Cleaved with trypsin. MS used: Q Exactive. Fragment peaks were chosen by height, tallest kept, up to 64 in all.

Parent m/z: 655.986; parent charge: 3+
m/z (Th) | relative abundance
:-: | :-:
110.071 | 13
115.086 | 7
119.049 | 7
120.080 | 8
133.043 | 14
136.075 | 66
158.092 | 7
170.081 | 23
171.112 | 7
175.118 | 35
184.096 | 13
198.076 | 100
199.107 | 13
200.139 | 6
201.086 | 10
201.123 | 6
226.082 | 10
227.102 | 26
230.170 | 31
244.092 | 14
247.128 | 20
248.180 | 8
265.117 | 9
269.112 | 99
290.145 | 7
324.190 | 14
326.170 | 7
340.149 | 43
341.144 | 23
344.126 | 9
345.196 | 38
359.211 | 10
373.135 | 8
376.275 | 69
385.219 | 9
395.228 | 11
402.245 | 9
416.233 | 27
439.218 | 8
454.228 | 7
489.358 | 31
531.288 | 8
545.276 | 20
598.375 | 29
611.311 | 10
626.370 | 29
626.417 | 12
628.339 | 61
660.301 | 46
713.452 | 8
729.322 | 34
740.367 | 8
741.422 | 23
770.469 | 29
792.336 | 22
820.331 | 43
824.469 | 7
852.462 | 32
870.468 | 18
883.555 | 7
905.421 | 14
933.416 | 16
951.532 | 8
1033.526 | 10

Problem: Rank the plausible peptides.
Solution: (+229.16)-N(+0.98)AEDC(+57.02)LYELPENIR (near certain)

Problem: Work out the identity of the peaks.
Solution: 136.075 Imm-Y, 628.339 y5, 660.301 b4, 820.331 b5, 345.196 b1, 175.118 y1, 852.462 y7-H2O, 230.170 whole tag, 416.233 b2, 741.422 y6, 341.144 int(PEN), 792.336 a5, 545.276 b3, 870.468 y7, 933.416 b6, 905.421 a6, 133.043 Imm-C(cam), 1033.526 y8, 611.311 y5-NH3, 402.245 y3, 385.219 y3-NH3, 531.288 y4, 158.092 y1-NH3, 454.228 int(LPEN)

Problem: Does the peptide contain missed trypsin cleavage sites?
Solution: There are none.

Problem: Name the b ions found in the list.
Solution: b1, b2, b3, b4, b5 and b6.

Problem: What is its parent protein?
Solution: Splicing factor C9orf78 (C9orf78, Q9NZ63), residues 141 to 154.